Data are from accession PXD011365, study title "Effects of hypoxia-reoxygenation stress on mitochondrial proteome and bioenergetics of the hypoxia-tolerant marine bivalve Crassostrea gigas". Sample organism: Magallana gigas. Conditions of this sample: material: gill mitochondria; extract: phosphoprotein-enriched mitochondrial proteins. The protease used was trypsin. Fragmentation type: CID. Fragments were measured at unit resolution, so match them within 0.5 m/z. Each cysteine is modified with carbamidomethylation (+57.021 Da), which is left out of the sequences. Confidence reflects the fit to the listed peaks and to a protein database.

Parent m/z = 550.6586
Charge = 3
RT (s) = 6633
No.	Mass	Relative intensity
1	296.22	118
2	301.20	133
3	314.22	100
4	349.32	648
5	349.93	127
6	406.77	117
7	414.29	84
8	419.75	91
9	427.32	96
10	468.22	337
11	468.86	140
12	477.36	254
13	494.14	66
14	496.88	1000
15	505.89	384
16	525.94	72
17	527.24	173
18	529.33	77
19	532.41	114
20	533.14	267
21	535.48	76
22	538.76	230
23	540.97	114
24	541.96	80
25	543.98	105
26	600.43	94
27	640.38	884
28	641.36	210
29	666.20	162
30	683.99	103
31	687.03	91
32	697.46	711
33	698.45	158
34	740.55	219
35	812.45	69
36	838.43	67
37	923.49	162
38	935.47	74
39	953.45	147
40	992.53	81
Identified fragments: 600.43 y6; 697.46 y7; 349.32 y7²⁺; 812.45 y8; 406.77 y8²⁺; 505.89 y10²⁺; 301.20 b2; 414.29 b3; 527.24 b4; 640.38 b5; 838.43 b7; 419.75 b7²⁺; 953.45 b8; 477.36 b8²⁺; 525.94 b9²⁺; 935.47 b8-H2O; 468.22 b8-H2O²⁺; 687.03 b13-H2O²⁺; 641.36 b5 iso1; 698.45 y7 iso1
Sequences that fit:
1) YHLIIPTDPGLAVLK (99%)
PTMs: none | Molecular formula: C79H128N18O20 | Calculated monoisotopic mass: 1648.9552 Da | Precursor mass error: -0.8 ppm | Intensity explained: 58% | Bond coverage: 7 of 14 | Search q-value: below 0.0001 | Measured neutral mass: 1648.954 Da